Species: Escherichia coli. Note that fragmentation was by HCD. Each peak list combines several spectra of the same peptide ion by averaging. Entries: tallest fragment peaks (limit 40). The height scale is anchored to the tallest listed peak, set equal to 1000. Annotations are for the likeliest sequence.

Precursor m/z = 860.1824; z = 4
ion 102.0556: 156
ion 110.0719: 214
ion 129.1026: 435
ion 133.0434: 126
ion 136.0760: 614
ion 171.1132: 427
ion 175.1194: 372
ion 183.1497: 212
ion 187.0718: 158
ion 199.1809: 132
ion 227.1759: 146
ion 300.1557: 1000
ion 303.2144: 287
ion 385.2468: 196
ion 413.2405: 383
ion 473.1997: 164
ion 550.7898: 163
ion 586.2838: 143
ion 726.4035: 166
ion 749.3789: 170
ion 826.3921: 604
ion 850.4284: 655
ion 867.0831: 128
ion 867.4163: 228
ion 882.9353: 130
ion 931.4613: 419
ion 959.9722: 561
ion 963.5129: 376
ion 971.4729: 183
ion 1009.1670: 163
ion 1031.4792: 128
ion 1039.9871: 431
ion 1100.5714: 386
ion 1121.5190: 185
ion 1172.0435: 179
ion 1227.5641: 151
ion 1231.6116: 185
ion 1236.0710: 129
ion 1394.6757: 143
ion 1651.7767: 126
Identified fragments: 175.12 = y1 +R | 303.21 = y2 +K | 749.38 = y6 | 850.43 = y7 +T | 963.51 = y8 +I | 1100.57 = y9 +H | 550.79 = y9++ | 1231.61 = y10 +M | 1394.68 = y11 +Y | 1651.78 = y14 +GAE | 826.39 = y14++ | 882.94 = y15++ +I | 931.46 = y16++ +P | 959.97 = y17++ +G | 1039.99 = y18++ +C(cam) | 1121.52 = y19++ +Y | 1172.04 = y20++ +T | 1236.07 = y21++ +Q | 867.08 = y22+++ +K | 971.47 = y25+++ +EAL | 1009.17 = y26+++ +L | 171.11 = b2 +LG | 300.16 = b3 +E | 413.24 = b4 +L | 726.40 = b7 +LEA | 1031.48 = y18-NH3++ | 1227.56 = y21-NH3++ | 385.25 = a4 | 187.07 = internal GE | 199.18 = internal LL-CO | 227.18 = internal LL | 102.06 = imm(E) | 110.07 = imm(H) | 133.04 = imm(C(cam)) | 136.08 = imm(Y) | 867.42 = y22+++ M+1
Interpretation: LGELLEALKQTYC(cam)GPIGAEYMHITSTEEKR - 99%
Formula: C150H241N39O49S2; Theoretical neutral mass: 3436.7007 Da; Cleavages seen: 22 of 29; Protein: 2-oxoglutarate dehydrogenase E1 component (sucA, P0AFG3); Protein's organism: Escherichia coli; Stretches of unproven order: L1-G2, E6-A7, G17-E19, S25-E28